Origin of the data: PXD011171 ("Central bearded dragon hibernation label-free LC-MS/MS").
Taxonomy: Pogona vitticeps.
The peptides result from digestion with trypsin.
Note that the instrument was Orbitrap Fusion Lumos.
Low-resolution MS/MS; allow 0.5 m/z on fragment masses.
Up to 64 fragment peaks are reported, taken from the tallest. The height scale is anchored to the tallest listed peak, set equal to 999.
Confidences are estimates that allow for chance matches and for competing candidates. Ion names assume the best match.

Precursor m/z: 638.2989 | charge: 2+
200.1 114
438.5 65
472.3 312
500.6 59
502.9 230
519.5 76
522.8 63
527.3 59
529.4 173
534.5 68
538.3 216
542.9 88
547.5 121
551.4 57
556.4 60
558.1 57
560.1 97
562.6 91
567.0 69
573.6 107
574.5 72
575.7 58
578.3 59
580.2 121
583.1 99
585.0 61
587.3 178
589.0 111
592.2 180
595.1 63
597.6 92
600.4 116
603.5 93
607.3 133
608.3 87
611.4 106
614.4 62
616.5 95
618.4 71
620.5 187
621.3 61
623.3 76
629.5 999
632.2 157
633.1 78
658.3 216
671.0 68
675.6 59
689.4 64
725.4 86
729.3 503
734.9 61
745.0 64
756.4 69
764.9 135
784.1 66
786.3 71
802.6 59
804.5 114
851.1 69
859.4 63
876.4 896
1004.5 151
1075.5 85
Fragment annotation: 472.3 -> y3+ +HC(+57.02)R, 587.3 -> y4+ +D, 658.3 -> y5+ +A, 729.3 -> y6+ +A, 876.4 -> y7+ +F, 1004.5 -> y8+ +K, 502.9 -> y8++, 1075.5 -> y9+ +A, 538.3 -> y9++, 547.5 -> b5+, 618.4 -> b6+ +A, 689.4 -> b7+ +A, 804.5 -> b8+ +D, 859.4 -> y7-NH3+, 600.4 -> b6-H2O+, 786.3 -> b8-H2O+, 529.4 -> b5-H2O+ or y9-H2O++, 629.5 -> precursor-H2O++
Potential peptides:
1) EAAKFAADHC(+57.02)R - almost certain
Modified residues: carbamidomethylation on C10 | Monoisotopic mass: 1274.5826 Da | Intensity explained: 54% | Bonds covered: 7 of 10 | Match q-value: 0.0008 | Protein's organism: Pogona vitticeps | Measured neutral mass: 1274.583 Da